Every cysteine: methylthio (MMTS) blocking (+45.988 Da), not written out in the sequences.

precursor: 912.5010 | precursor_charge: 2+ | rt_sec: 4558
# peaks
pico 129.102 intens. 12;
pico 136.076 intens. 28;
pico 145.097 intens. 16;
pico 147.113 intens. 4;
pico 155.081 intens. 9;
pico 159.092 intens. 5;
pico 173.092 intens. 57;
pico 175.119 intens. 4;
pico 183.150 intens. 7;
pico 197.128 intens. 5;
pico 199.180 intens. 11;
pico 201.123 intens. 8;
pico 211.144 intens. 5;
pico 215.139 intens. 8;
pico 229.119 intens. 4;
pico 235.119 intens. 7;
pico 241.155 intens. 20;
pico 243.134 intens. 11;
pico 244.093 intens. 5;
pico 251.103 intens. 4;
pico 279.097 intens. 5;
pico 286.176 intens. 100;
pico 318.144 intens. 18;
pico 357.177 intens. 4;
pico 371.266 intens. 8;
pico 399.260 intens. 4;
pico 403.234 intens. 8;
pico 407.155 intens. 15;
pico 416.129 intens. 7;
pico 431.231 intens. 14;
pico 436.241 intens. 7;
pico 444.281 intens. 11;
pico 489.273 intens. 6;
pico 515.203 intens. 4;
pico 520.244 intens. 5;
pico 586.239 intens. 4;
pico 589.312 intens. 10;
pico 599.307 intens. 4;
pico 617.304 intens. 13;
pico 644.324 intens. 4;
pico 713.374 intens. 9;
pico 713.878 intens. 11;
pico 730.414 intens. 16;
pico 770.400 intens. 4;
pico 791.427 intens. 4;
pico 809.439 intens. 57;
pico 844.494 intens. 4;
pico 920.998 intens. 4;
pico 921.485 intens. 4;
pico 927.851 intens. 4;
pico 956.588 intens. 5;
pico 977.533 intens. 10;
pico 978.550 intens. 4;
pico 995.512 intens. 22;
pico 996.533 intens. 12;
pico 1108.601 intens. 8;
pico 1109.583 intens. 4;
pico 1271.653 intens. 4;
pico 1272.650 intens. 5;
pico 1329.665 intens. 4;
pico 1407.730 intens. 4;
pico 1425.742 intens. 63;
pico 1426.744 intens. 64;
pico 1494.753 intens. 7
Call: TALIPGYLWPLYSTTK 0.99
Mods: none
Molecular formula: C89H134N18O23
Theoretical neutral mass: 1822.9869 Da
Precursor mass error: +0.3 ppm
Explained intensity: 69%
Bond coverage: 9 of 15
Source protein: 15-hydroxyprostaglandin dehydrogenase [NAD(+)] (LOC103508305, A0A1S4EAP3)
Position in protein: 182-197
Precursor neutral mass: 1822.987 Da
Order not fixed by the main ion series: T1-A2, P5-Y7, P10-L11, S13-T15
Interpreted peaks: 129.102 (y1-H2O) | 136.076 (Y immonium) | 145.097 (a2) | 147.113 (y1) | 155.081 (b2-H2O) | 159.092 (W immonium) | 173.092 (b2) | 183.150 (int IP-CO) | 211.144 (int IP) | 251.103 (int YS) | 286.176 (b3) | 318.144 (int PGY) | 371.266 (a4) | 399.260 (b4) | 431.231 (int IPGY) | 436.241 (y4) | 599.307 (y5) | 617.304 (int PGYLW) | 713.374 (y12++) | 713.878 (y12++ 13C) | 791.427 (y7-H2O) | 809.439 (y7) | 995.512 (y8) | 1108.601 (y9) | 1407.730 (y12-H2O) | 1425.742 (y12) | 1426.744 (y12 13C)

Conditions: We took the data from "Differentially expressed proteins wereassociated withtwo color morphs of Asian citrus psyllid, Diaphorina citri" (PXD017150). The sample under study is from Diaphorina citri. Proteins were digested with trypsin. Mass spectrometer used: Q Exactive.